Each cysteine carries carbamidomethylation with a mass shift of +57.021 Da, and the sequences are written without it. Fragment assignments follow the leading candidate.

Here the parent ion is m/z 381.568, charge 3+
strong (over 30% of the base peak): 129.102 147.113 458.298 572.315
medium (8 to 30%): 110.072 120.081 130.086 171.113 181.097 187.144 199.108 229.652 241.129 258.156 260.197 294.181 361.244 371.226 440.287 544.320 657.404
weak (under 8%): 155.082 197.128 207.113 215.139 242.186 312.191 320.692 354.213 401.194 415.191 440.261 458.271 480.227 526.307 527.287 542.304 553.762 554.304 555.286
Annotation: 129.102: y1-H2O | 130.086: y1-NH3 | 147.113: y1 | 171.113: internal PT-CO | 181.097: internal PT-H2O | 187.144: internal TI-CO | 197.128: internal TI-H2O | 199.108: internal PT | 215.139: internal TI | 229.652: y4++ | 241.129: b2-NH3 | 242.186: y2-H2O | 258.156: b2 | 260.197: y2 | 294.181: internal IPT-H2O | 312.191: internal IPT | 354.213: b3-NH3 | 361.244: y3 | 440.261: b4-H2O | 440.287: y4-H2O | 458.271: b4 | 458.298: y4 | 544.320: a5 | 554.304: b5-H2O | 555.286: b5-NH3 | 572.315: b5
Suggested sequence: TRISNIPTIK (confidence 0.99)
Bonds covered: 7 of 9 | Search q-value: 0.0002 | From protein: Glutathione S-transferase A4 (Gsta4, P24472) | Protein's organism: Mus musculus

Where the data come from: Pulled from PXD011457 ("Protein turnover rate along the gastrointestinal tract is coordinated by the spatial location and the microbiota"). The sample was prepared from Mus musculus. Sample details: fraction: SAX fraction pH 11. Proteins were digested with trypsin. Fragment ions were generated by HCD.